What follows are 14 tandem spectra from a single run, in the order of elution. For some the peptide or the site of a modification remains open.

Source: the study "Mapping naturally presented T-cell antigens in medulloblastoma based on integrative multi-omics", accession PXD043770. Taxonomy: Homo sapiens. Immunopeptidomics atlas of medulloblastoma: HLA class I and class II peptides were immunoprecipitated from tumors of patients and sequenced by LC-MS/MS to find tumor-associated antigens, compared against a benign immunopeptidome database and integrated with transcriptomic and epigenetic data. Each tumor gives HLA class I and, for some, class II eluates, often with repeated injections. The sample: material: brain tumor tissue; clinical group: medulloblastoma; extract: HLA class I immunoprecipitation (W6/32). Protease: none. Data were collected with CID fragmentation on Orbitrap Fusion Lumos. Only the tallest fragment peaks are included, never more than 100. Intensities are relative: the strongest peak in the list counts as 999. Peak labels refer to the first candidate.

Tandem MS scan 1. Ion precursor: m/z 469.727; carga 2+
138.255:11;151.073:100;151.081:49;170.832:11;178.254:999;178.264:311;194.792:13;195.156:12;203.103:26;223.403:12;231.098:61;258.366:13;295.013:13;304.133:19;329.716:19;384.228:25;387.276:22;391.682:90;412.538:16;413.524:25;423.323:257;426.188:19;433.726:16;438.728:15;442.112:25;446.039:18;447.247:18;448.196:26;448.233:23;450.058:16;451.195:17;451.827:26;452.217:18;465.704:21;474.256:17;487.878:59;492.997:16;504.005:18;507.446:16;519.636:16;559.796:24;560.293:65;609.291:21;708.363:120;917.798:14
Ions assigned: no assignments
Potential peptides: no confident match

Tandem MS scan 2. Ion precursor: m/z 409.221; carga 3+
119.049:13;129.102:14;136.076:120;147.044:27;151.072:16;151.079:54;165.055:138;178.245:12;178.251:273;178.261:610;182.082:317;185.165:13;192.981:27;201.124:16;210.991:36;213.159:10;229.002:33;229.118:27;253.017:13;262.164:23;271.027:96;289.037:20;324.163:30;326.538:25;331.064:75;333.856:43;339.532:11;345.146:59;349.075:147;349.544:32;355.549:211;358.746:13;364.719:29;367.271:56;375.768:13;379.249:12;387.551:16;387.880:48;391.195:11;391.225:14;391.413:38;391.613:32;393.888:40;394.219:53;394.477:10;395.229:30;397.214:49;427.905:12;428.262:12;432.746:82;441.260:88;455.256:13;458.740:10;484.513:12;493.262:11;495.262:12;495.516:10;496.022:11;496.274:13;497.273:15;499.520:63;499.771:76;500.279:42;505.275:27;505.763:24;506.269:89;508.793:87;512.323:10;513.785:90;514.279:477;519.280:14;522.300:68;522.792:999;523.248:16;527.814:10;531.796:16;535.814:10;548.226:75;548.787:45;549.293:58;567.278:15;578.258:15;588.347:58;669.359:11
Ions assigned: no assignments
Potential peptides: no confident match

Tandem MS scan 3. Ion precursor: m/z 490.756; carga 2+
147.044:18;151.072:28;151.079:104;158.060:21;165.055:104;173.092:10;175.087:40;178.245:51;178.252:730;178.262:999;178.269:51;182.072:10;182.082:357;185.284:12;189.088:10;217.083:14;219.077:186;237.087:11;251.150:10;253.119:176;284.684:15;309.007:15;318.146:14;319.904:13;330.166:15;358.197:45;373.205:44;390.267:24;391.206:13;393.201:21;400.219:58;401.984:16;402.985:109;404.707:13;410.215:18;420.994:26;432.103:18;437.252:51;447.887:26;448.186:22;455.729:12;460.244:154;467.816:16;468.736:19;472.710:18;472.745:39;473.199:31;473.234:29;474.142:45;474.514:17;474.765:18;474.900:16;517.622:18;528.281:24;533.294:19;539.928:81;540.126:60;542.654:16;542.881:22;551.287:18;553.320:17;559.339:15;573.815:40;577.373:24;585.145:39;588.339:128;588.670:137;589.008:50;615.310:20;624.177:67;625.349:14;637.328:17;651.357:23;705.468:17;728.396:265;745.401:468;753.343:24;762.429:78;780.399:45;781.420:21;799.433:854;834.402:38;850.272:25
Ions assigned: [(182.08, "y1"), (253.12, "y2"), (400.22, "b4"), (528.28, "b5"), (615.31, "b6"), (728.40, "b7"), (753.34, "y7"), (781.42, "b8-H2O"), (799.43, "b8"), (834.40, "y8-H2O")]
Potential peptides:
1) KVGDQSLAY - good, 95%
Formula: C43H69N11O15
Protein match: F-box/LRR-repeat protein 14 (FBXL14, Q8N1E6)
Residues: 291-299
Organism: Homo sapiens

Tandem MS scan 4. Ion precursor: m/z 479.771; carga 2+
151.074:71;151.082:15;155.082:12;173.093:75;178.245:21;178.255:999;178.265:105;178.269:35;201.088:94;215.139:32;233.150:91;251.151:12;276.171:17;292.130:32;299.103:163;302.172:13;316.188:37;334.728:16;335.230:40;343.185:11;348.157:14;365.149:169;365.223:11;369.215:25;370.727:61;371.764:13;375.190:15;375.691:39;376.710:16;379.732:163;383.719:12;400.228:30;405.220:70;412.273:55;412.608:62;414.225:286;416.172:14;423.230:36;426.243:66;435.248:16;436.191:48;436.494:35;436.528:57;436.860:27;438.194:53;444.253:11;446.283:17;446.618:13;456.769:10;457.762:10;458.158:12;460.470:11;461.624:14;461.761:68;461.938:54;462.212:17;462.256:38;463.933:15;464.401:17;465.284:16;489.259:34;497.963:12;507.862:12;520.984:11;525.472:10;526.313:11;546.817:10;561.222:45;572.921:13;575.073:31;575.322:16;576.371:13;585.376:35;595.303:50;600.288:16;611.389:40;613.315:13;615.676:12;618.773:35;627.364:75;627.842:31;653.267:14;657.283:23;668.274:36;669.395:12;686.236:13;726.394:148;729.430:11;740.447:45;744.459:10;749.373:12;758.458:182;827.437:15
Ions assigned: [(173.09, "a2"), (201.09, "b2"), (215.14, "y2-H2O"), (233.15, "y2"), (348.16, "b3"), (370.73, "y6-H2O²⁺"), (379.73, "y6²⁺"), (405.22, "b7-H2O²⁺"), (414.23, "b7²⁺"), (435.25, "y7-H2O²⁺"), (444.25, "y7²⁺"), (465.28, "y4-H2O"), (526.31, "internal-FKHL"), (595.30, "b5-H2O"), (611.39, "y5"), (613.32, "b5"), (726.39, "b6"), (740.45, "y6-H2O"), (758.46, "y6"), (827.44, "b7")]
Potential peptides:
1) AEFKHLTL - good, 95%
Formula: C45H71N11O12
Protein match: Signal transducer and activator of transcription 3 (STAT3, P40763)
Residues: 406-413
Organism: Homo sapiens

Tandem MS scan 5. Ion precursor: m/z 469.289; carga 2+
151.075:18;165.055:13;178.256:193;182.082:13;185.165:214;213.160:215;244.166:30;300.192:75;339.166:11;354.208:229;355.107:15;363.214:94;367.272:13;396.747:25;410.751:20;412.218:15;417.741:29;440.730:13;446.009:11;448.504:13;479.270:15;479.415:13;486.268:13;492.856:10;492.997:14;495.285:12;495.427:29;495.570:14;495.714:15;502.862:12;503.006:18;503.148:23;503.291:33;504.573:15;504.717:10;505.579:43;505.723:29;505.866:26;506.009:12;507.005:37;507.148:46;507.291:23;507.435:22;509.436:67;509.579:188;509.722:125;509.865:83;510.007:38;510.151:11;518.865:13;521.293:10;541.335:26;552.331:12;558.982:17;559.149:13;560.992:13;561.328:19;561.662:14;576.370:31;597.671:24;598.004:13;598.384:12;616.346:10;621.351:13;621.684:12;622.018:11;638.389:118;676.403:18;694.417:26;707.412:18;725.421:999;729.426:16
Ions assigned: [(185.17, "a2"), (213.16, "b2"), (244.17, "y2"), (300.19, "b3"), (354.21, "y7-H2O²⁺"), (363.21, "y7²⁺"), (410.75, "y8-H2O²⁺"), (541.34, "y5"), (638.39, "y6"), (676.40, "b7-H2O"), (694.42, "b7"), (707.41, "y7-H2O"), (725.42, "y7")]
Potential peptides:
1) VISPPTVPK - firm, 98%
Formula: C44H76N10O12
Protein match: DNA-directed RNA polymerase I subunit RPA2 (POLR1B, Q9H9Y6)
Residues: 81-89
Organism: Homo sapiens

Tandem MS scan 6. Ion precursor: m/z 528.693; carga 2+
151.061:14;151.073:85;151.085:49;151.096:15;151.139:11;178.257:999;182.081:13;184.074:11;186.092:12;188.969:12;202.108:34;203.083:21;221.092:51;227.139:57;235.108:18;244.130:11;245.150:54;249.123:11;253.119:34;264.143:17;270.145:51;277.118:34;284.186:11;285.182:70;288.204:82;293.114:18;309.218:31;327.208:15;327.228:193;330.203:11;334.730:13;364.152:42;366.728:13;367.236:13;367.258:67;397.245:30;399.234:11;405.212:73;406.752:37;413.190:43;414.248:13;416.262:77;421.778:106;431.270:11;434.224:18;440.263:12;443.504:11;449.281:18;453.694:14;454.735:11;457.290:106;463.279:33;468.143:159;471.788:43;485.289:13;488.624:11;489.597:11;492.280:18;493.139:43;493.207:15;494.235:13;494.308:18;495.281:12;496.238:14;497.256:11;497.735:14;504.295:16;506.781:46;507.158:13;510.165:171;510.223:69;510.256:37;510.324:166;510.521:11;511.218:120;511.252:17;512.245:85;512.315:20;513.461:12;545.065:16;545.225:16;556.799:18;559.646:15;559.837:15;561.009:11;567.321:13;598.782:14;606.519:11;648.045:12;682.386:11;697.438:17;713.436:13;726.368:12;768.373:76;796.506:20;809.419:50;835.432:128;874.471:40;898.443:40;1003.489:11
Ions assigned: no assignments
Potential peptides: unknown

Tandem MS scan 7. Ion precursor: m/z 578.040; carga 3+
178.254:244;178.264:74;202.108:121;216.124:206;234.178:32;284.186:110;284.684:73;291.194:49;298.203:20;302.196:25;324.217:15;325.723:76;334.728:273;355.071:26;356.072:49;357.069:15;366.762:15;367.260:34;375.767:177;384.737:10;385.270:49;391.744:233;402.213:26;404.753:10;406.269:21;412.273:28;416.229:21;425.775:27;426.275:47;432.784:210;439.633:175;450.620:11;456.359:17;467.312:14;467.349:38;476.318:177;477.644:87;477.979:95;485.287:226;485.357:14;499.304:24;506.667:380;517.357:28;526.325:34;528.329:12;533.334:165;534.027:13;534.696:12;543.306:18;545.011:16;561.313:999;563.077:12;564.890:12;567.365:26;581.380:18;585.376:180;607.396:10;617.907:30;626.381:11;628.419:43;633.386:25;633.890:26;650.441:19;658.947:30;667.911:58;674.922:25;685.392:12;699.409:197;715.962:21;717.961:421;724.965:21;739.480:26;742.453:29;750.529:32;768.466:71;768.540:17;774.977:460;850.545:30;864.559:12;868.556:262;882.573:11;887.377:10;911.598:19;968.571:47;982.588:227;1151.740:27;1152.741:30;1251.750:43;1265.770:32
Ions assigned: [(325.72, "b6²⁺"), (432.78, "b8²⁺"), (476.32, "b5-H2O"), (567.37, "b11²⁺"), (581.38, "y6-H2O"), (617.91, "b12²⁺"), (650.44, "b6"), (717.96, "y14²⁺"), (850.55, "y9-H2O"), (864.56, "b8"), (868.56, "y9")]
Potential peptides:
1) LLAPVRLTGLVTVLGPL - tentative, 40%

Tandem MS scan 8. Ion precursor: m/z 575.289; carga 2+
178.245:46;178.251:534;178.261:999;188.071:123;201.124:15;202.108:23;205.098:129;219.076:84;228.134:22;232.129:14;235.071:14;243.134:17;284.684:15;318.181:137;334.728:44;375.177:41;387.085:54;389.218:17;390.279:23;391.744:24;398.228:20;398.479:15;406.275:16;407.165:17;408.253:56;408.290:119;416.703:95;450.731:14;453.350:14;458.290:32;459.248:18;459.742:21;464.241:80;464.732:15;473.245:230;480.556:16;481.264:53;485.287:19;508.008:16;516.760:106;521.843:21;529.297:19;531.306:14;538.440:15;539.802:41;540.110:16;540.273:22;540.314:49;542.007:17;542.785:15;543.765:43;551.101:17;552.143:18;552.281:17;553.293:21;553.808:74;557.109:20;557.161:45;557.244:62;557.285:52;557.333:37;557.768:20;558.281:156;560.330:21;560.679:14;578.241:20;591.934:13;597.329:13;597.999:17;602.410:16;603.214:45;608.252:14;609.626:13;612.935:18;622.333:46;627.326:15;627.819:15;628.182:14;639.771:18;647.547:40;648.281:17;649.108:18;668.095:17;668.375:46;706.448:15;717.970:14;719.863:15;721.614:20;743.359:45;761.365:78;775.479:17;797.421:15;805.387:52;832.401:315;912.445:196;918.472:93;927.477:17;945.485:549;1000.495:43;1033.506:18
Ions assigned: [(205.10, "y1"), (318.18, "y2"), (389.22, "y3"), (416.70, "b7²⁺"), (464.24, "b8-H2O²⁺"), (464.73, "b8-NH3²⁺"), (473.25, "b8²⁺"), (648.28, "b5"), (761.37, "b6"), (832.40, "b7"), (927.48, "b8-H2O"), (945.49, "b8")]
Potential peptides:
1) M[+15.9949]SERQLALW - firm, 99%
Formula: C50H80N14O15S

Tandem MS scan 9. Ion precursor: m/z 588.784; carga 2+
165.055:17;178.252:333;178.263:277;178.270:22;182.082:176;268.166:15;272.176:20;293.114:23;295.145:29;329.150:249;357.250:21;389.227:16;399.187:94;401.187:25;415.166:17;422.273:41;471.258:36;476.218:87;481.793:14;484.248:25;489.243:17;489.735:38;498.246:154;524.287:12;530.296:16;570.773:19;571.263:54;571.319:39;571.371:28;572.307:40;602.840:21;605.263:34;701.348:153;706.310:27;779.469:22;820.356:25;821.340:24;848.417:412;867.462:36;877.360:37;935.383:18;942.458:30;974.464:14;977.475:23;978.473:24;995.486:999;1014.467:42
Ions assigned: [(182.08, "y1"), (295.15, "internal-FF"), (329.15, "y2"), (471.26, "b4"), (476.22, "y3"), (489.24, "b8-H2O²⁺"), (489.74, "b8-NH3²⁺"), (498.25, "b8²⁺"), (572.31, "b5"), (605.26, "y4"), (701.35, "b6"), (706.31, "y5"), (821.34, "y6"), (848.42, "b7"), (935.38, "y7"), (977.48, "b8-H2O"), (978.47, "b8-H2O+i"), (995.49, "b8")]
Potential peptides:
1) KINDTEFFY - firm, 99%
Formula: C56H77N11O17
Protein match: Cyclin-G2 (CCNG2, Q16589)
Residues: 235-243
Organism: Homo sapiens

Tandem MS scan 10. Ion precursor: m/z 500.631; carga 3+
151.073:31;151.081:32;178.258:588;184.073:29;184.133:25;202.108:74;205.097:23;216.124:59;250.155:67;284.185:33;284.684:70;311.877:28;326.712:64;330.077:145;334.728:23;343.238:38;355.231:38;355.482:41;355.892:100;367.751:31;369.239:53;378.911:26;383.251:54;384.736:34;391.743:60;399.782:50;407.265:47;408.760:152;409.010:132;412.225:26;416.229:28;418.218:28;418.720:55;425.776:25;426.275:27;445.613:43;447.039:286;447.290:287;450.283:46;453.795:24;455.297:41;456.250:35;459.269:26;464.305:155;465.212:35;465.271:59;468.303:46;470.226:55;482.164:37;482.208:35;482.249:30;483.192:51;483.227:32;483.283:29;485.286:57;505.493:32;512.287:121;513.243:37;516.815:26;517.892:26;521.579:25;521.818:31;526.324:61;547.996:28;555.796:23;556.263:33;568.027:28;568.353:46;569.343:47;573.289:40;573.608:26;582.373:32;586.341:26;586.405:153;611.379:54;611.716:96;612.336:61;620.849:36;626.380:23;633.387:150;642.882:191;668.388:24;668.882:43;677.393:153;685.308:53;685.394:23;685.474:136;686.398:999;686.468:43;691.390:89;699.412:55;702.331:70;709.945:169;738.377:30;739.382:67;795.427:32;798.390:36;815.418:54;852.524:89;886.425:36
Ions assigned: [(334.73, "y6-NH3²⁺"), (343.24, "y6²⁺"), (399.78, "y7²⁺"), (455.30, "y8-H2O²⁺"), (464.31, "y8²⁺"), (521.82, "y9²⁺"), (555.80, "b10-NH3²⁺"), (556.26, "b5-NH3"), (573.29, "b5"), (586.34, "y10²⁺"), (586.41, "y5"), (612.34, "b11-NH3²⁺"), (620.85, "b11²⁺"), (642.88, "y11²⁺"), (668.39, "b12-H2O²⁺"), (668.88, "b12-NH3²⁺"), (677.39, "b12²⁺"), (685.31, "b6-NH3"), (685.47, "y6"), (686.40, "y12²⁺"), (702.33, "b6"), (798.39, "b7-NH3"), (815.42, "b7")]
Potential peptides:
1) KSLEDEIVGRLLK - firm, 99%
Formula: C66H118N18O21
Protein match: Myoregulin (MRLN, P0DMT0)
Residues: 15-27
Organism: Homo sapiens

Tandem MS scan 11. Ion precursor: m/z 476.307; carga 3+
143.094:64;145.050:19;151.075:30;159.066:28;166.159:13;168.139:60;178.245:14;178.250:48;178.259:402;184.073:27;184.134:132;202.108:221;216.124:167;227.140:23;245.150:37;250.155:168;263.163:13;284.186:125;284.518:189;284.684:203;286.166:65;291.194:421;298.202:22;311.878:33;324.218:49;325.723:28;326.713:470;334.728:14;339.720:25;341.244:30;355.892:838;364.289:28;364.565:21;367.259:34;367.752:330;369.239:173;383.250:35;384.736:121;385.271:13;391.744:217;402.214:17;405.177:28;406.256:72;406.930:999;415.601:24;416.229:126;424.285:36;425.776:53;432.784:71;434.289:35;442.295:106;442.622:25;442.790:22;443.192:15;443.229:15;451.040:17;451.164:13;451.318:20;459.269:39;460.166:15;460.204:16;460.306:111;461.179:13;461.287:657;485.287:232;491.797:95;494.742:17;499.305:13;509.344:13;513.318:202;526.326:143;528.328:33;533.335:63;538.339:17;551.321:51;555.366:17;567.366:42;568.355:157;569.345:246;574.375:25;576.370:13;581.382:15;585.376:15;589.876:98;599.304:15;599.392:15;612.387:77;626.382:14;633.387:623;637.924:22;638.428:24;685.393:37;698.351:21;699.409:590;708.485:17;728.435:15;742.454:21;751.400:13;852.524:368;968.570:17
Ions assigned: no assignments
Potential peptides: no peptide assigned

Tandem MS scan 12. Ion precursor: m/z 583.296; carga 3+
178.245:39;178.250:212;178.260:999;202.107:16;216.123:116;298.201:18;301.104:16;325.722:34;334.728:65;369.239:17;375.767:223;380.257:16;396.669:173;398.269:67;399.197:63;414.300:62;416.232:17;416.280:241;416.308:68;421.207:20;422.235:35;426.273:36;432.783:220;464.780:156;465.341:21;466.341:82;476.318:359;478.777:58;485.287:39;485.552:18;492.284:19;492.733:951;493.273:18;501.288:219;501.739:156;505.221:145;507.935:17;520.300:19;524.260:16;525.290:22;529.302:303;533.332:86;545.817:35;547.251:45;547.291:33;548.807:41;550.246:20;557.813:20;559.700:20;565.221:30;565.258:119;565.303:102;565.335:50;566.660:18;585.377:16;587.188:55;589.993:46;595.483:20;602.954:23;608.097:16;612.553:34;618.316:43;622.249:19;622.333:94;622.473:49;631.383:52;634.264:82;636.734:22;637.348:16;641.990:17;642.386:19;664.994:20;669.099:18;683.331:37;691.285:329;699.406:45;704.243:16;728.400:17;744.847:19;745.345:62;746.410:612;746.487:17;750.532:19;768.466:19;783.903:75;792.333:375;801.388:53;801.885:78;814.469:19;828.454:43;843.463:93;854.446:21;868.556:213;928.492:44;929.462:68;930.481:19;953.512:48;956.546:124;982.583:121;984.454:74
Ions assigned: [(396.67, "y6²⁺"), (422.24, "b7²⁺"), (478.78, "b8²⁺"), (492.73, "y8-H2O²⁺"), (501.74, "y8²⁺"), (505.22, "y3"), (520.30, "b9-H2O²⁺"), (529.30, "b9²⁺"), (548.81, "b10-H2O²⁺"), (550.25, "y9-H2O²⁺"), (557.81, "b10²⁺"), (622.33, "b11²⁺"), (631.38, "b5"), (634.26, "y4"), (691.29, "y5"), (728.40, "b6-H2O"), (744.85, "y12-H2O²⁺"), (746.41, "b6"), (783.90, "b13²⁺"), (792.33, "y6"), (801.39, "y13-H2O²⁺"), (801.89, "y13-H2O²⁺+i"), (843.46, "b7"), (956.55, "b8"), (984.45, "y8-H2O")]
Potential peptides:
1) KLFELDPLTGEWHY - good, 95%
Formula: C84H118N18O23
Protein match: Oxysterol-binding protein-related protein 8 (OSBPL8, Q9BZF1)
Residues: 730-743
Organism: Homo sapiens

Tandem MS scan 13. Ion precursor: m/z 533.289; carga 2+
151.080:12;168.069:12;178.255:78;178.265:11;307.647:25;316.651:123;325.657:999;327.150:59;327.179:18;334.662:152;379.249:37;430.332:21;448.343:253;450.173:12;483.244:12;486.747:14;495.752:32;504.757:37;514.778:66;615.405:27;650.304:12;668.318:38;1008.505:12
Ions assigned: no assignments
Potential peptides: not identified

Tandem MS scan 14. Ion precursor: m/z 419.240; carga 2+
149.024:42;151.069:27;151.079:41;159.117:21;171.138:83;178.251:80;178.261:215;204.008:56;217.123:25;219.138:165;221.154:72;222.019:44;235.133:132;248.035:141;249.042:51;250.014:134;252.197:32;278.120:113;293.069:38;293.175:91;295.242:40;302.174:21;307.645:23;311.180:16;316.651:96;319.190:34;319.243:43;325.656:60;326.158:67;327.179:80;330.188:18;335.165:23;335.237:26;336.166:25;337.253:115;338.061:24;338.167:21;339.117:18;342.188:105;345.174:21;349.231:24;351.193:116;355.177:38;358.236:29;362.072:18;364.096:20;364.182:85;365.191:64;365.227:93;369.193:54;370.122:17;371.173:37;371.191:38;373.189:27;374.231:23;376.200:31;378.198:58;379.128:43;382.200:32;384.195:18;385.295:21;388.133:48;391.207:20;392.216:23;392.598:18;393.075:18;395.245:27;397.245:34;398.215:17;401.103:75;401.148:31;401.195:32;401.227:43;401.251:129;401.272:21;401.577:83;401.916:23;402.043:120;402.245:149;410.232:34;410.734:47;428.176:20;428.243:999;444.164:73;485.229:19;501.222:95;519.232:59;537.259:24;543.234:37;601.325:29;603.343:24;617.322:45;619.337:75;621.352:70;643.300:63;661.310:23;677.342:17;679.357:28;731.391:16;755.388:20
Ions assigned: no assignments
Potential peptides: no confident match